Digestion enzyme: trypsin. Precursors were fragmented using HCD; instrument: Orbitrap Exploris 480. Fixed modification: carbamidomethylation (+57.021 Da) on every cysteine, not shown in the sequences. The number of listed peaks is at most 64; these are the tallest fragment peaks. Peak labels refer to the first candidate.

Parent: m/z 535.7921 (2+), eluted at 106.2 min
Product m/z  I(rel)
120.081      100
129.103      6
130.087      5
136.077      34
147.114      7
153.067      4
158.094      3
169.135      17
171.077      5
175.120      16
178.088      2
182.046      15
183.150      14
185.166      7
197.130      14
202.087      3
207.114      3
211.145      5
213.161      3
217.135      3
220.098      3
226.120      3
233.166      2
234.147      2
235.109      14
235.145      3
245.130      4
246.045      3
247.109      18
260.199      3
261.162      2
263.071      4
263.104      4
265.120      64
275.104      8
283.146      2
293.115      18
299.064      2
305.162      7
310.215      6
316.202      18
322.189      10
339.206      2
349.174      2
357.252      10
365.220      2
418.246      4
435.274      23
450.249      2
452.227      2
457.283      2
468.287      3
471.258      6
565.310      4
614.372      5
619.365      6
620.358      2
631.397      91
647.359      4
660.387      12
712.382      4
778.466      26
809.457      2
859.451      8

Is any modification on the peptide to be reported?
None to report.

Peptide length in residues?
Residues: 8.

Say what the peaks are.
175.120: y1, 322.189: y2, 435.274: y3, 631.397: y5, 316.202: y5++, 778.466: y6, 293.115: b2, 158.094: y1-NH3, 305.162: y2-NH3, 418.246: y3-NH3, 614.372: y5-NH3, 275.104: b2-H2O, 265.120: a2, 169.135: int PV-CO, 185.166: int VI-CO, 197.130: int PV, 213.161: int VI, 217.135: int FP-CO, 233.166: int IF-CO, 245.130: int FP, 261.162: int IF, 310.215: int PVI, 457.283: int FPVI, 120.081: imm F, 136.077: imm Y

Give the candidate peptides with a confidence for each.
EYFPVIFR [confident, 99%]